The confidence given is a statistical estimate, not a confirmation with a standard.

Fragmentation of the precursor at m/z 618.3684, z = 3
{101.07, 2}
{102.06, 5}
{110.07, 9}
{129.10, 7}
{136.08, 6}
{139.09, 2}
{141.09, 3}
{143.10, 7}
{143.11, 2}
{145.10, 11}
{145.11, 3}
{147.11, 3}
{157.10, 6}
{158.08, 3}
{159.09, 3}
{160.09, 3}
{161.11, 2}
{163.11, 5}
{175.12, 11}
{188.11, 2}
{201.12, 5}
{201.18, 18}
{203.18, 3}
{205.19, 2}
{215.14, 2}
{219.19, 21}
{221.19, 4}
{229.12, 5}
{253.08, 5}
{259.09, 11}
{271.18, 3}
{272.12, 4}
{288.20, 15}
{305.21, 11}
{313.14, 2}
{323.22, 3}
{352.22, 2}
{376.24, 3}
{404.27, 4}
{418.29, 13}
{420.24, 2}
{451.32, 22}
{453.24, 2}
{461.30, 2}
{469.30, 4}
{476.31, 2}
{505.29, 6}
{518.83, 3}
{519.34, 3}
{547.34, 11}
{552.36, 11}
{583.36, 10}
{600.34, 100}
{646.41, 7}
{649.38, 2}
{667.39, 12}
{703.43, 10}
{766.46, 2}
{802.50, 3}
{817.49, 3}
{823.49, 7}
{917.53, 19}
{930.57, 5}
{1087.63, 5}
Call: [iTRAQ8plex]-LEVGVDIGVDTK[iTRAQ8plex]
Posterior probability: 99%
Mods: an iTRAQ 8-plex tag on the N-terminus and an iTRAQ 8-plex tag on K12
Precursor error: +3.6 ppm
Cleavages seen: 11 of 11
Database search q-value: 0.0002
Protein: Twinfilin (C7M84_013451, A0A3R7M6G1)
Residues: 131-142
Taxon: Penaeus vannamei
Measured neutral mass: 1852.083 Da
Order taken from the database: none
Peak identities:
{101.07, 2} = ?
{102.06, 5} = imm. E
{110.07, 9} = ?
{129.10, 7} = ?
{136.08, 6} = ?
{139.09, 2} = ?
{141.09, 3} = ?
{143.10, 7} = ?
{143.11, 2} = ?
{145.10, 11} = ?
{145.11, 3} = ?
{147.11, 3} = ?
{157.10, 6} = ?
{158.08, 3} = ?
{159.09, 3} = ?
{160.09, 3} = ?
{161.11, 2} = ?
{163.11, 5} = ?
{175.12, 11} = ?
{188.11, 2} = ?
{201.12, 5} = ?
{201.18, 18} = ?
{203.18, 3} = ?
{205.19, 2} = ?
{215.14, 2} = ?
{219.19, 21} = ?
{221.19, 4} = ?
{229.12, 5} = ?
{253.08, 5} = ?
{259.09, 11} = ?
{271.18, 3} = ?
{272.12, 4} = int. GVD
{288.20, 15} = ?
{305.21, 11} = intact tag
{313.14, 2} = ?
{323.22, 3} = ?
{352.22, 2} = ?
{376.24, 3} = ?
{404.27, 4} = ?
{418.29, 13} = b1
{420.24, 2} = ?
{451.32, 22} = y1
{453.24, 2} = ?
{461.30, 2} = ?
{469.30, 4} = ?
{476.31, 2} = ?
{505.29, 6} = ?
{518.83, 3} = ?
{519.34, 3} = a2
{547.34, 11} = b2
{552.36, 11} = y2
{583.36, 10} = ?
{600.34, 100} = ?
{646.41, 7} = b3
{649.38, 2} = y3-H2O
{667.39, 12} = y3
{703.43, 10} = b4
{766.46, 2} = y4
{802.50, 3} = b5
{817.49, 3} = ?
{823.49, 7} = y5
{917.53, 19} = b6
{930.57, 5} = ?
{1087.63, 5} = b8

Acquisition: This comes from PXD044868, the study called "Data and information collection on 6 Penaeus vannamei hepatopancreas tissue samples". Species sampled: Penaeus vannamei. Sample details: material: hepatopancreas; treatment: white spot syndrome virus infection; time: 12 h post infection. Proteolysis was carried out with trypsin. The mass spectrometer was Q Exactive HF.